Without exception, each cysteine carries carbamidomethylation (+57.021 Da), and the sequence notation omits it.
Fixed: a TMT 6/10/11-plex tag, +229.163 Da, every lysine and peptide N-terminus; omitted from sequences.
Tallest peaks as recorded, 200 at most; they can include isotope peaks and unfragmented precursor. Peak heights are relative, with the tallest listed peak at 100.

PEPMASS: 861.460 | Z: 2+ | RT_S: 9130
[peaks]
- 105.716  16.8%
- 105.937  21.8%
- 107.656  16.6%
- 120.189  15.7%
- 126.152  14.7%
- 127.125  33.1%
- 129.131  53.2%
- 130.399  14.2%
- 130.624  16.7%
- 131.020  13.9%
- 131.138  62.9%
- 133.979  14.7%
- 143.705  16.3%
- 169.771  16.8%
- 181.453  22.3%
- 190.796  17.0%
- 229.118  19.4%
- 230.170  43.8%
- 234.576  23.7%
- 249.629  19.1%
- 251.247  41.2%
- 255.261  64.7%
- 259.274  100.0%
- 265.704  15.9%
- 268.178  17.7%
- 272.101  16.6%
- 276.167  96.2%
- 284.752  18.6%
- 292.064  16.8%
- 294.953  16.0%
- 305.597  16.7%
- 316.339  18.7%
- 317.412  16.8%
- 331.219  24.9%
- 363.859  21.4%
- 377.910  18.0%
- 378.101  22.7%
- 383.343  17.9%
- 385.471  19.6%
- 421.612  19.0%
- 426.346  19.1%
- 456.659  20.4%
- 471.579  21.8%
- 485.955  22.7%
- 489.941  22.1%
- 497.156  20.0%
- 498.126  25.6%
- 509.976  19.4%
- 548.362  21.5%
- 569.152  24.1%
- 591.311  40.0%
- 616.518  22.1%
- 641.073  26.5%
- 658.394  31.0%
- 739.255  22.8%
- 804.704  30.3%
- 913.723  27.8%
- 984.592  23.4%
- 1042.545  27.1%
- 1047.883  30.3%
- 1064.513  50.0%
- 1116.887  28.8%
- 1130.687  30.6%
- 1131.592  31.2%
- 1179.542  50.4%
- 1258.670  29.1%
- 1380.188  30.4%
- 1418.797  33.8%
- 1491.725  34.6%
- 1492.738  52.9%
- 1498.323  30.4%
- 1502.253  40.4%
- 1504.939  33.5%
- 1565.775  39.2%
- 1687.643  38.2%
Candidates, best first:
#1 TVLDTVTGDLSDTR (0.90)
Modifications: only the fixed ones; Molecular formula: C69[13C]4H125N18[15N]O28; Explained intensity: 24%; Backbone bonds with an ion: 5 of 13; Precursor neutral mass: 1720.905 Da; Order not fixed by the main ion series: V2-L3, T5-D9, L10-D12, T13-R14
Peak identities: tag reporter 127.125, tag reporter 129.131, tag reporter 131.138, cleaved tag 230.170, y2+ 276.167, b1+ 331.219, y5+ 591.311, b4+ 658.394, y10+ 1064.513, b9+ 1131.592, y11+ 1179.542

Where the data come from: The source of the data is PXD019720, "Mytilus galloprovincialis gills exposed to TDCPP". The sample comes from Mytilus galloprovincialis. Sample conditions: run type: fraction series; material: gills; mixed conditions: control, solvent control (acetone) and TDCPP 10 µg/L at 7 and 28 days; extract: high pH reversed-phase peptide fraction; fraction: fraction 3. Proteins were cut into peptides with trypsin. MS used: LTQ Orbitrap Elite.